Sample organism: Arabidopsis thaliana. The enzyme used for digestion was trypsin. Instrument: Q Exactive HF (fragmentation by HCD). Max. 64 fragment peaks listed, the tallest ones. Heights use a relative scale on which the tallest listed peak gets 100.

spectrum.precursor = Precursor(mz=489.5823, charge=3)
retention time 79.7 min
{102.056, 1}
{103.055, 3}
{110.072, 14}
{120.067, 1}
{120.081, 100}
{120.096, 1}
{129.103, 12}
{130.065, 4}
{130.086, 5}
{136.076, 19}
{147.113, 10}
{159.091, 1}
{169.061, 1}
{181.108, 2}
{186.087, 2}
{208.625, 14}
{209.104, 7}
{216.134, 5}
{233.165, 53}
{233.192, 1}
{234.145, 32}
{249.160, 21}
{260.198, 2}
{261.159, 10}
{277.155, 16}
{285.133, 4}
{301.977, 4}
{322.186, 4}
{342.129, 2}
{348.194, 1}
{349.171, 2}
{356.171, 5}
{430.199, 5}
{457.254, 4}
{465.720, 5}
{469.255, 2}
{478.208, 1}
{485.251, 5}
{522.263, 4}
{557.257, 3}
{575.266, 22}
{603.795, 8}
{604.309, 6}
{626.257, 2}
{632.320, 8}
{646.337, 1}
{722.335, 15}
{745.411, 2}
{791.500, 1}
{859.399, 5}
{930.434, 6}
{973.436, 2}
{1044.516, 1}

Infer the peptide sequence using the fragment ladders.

Precursor m/z 489.5823 at 3+ works out to 1465.725 Da neutral mass.

y ions, from the C-terminus, starting at water plus a proton (19.018):
y1 147.113: +128.095 = K
y2 234.145: +87.032 = S
y3 349.171: +115.026 = D
y4 478.208: +129.037 = E
y5 575.266: +97.058 = P
y6 722.335: +147.069 = F
y7 859.399: +137.064 = H
y8 930.434: +71.035 = A
Step from the last y ion to MH+: 536.30 = a stretch that the mass alone does not identify

b-ion series, N-terminus onward, starting at 1.007 (a proton):
b2 261.159: +260.152 = a gap that could be F + L/I
b 745.411: +484.252 = a stretch that the mass alone does not identify

Joining the ladders at b 261.159 and y 930.434: 276.15 = a gap that could be L/I + Y

Putting the steps together: <260.152><276.15>AHFPEDSK. This is not a full sequence.

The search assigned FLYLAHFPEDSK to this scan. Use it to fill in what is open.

The gap of 260.152 is FL, calculated 260.152.
The gap of 276.15 is YL, calculated 276.147.
Peptide mass: 1465.724 Da (calculated).

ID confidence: 0.99
Peak annotations:
| m/z | ion |
|---|---|
| 102.056 | E immonium |
| 110.072 | H immonium |
| 120.081 | F immonium |
| 129.103 | y1-H2O |
| 130.086 | y1-NH3 |
| 136.076 | Y immonium |
| 147.113 | y1 |
| 181.108 | int(AH-CO) |
| 209.104 | int(AH) |
| 216.134 | y2-H2O |
| 233.165 | a2 |
| 234.145 | y2 |
| 249.160 | int(LY-CO) |
| 261.159 | b2 |
| 277.155 | int(LY) |
| 285.133 | int(HF) |
| 322.186 | int(LAH) |
| 342.129 | int(PED) |
| 348.194 | int(YLA) |
| 349.171 | y3 |
| 356.171 | int(AHF) |
| 430.199 | y7++ |
| 465.720 | y8++ |
| 469.255 | int(LAHF) |
| 478.208 | y4 |
| 485.251 | int(YLAH) |
| 522.263 | y9++ |
| 557.257 | y5-H2O |
| 575.266 | y5 |
| 603.795 | y10++ |
| 722.335 | y6 |
| 745.411 | b6 |
| 859.399 | y7 |
| 930.434 | y8 |